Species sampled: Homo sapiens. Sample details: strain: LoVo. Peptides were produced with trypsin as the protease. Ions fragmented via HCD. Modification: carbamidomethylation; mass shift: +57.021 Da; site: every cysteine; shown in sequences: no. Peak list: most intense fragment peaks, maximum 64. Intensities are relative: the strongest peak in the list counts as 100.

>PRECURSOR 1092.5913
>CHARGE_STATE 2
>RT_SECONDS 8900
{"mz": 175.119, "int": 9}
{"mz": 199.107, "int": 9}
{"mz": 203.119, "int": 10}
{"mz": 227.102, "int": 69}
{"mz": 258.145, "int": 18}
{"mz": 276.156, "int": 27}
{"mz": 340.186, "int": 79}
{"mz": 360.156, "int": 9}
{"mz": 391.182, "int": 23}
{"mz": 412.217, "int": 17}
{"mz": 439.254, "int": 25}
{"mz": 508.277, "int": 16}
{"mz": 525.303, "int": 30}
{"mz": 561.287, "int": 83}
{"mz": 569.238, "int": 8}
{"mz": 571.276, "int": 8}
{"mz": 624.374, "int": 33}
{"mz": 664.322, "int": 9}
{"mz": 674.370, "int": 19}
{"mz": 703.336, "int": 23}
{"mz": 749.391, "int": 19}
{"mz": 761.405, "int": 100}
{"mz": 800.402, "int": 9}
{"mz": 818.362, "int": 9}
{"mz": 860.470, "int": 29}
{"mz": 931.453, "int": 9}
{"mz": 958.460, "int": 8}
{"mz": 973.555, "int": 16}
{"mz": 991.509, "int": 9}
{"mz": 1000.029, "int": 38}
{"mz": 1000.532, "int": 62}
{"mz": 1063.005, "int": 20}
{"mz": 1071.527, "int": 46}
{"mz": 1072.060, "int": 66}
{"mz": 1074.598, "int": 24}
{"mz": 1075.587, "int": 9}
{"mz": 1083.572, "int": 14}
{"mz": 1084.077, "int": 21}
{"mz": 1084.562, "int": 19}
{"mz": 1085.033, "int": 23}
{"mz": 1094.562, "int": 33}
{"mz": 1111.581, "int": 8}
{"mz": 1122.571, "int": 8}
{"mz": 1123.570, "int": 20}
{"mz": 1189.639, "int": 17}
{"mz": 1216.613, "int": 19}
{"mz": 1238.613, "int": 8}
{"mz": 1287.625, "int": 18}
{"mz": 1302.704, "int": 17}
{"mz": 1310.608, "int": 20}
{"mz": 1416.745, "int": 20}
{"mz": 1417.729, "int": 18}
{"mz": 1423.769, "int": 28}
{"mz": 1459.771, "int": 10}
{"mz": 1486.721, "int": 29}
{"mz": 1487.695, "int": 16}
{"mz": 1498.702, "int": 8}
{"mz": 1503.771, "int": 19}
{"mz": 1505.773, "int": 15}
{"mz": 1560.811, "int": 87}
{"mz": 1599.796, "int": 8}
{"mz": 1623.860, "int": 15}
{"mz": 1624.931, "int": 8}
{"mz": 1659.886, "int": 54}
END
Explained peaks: 276.156 (y2 +EK), 391.182 (y3 +D), 561.287 (y5 +GL), 674.370 (y6 +I), 761.405 (y7 +S), 860.470 (y8 +V), 973.555 (y9 +L), 1074.598 (y10 +T), 1189.639 (y11 +D), 1302.704 (y12 +L), 1416.745 (y13 +N), 1503.771 (y14 +S), 1560.811 (y15 +G), 1659.886 (y16 +V), 1000.029 (y19^2 +PEI), 412.217 (b4), 525.303 (b5 +I), 624.374 (b6 +V), 1423.769 (b14), 258.145 (y2-18), 991.509 (y19-17^2), 508.277 (b5-17), 1083.572 (prec-18^2), 1084.077 (prec-17^2), 199.107 (int PE-28), 227.102 (int PE), 340.186 (int PEI), 439.254 (int PEIV), 1000.532 (y19^2 iso1)
First choice: GKPEIVGSNLDTLVSIGLDEK
Confidence: 99%
Modifications: none | Chemical formula: C95H162N24O34 | Calculated monoisotopic mass: 2183.1685 Da | Measured neutral mass: 2183.168 Da | Stretches of unproven order: G1-K2, P3-E4, G17-L18, E20-K21